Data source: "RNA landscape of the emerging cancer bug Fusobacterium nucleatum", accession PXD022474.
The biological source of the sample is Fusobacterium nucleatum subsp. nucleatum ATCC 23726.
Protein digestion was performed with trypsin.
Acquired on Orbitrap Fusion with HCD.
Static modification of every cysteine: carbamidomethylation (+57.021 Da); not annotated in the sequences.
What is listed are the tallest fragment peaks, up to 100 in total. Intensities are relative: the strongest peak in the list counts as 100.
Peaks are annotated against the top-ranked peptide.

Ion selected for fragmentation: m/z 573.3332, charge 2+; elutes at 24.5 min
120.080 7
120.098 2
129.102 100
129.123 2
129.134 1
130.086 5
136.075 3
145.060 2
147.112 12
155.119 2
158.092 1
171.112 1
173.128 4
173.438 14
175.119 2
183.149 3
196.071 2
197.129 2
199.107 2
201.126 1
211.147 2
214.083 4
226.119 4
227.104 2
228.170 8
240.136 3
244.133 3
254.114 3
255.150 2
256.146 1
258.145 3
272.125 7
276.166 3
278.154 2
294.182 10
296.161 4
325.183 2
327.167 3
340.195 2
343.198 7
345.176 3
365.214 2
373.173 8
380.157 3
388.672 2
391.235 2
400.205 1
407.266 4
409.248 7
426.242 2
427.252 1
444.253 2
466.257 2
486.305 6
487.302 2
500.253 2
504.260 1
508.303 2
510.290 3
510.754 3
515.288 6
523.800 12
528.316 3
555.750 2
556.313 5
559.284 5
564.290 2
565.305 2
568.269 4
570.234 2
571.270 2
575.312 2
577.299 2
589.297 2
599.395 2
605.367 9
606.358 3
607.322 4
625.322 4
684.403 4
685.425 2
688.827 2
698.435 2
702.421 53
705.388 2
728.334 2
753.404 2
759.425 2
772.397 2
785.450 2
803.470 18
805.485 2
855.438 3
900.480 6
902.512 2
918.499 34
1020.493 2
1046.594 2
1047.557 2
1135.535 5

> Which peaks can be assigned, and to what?
y(1) 147.112, y(2) 294.182, y(3) 407.266, y(5) 605.367, y(6) 702.421, y(7) 803.470, y(8) 918.499, y(9) 1046.594, y(9)^2 523.800, b(2) 228.170, b(3) 343.198, b(4) 444.253, y(1)-H2O 129.102, y(1)-NH3 130.086, y(6)-H2O 684.403, y(7)-H2O 785.450, y(8)-H2O 900.480, y(9)-NH3^2 515.288, b(2)-NH3 211.147, b(3)-H2O 325.183, b(4)-H2O 426.242, int. TPP 296.161, int. KDT-H2O 327.167, int. KDT 345.176, int. PPTL 409.248, int. PPTLF 556.313, Imm-F 120.080

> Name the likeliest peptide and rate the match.
VKDTPPTLFK
Estimated probability: 99%

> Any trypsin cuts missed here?
n = 1; after K2.

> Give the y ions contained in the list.
y1, y2, y3, y5, y6, y7, y8 and y9.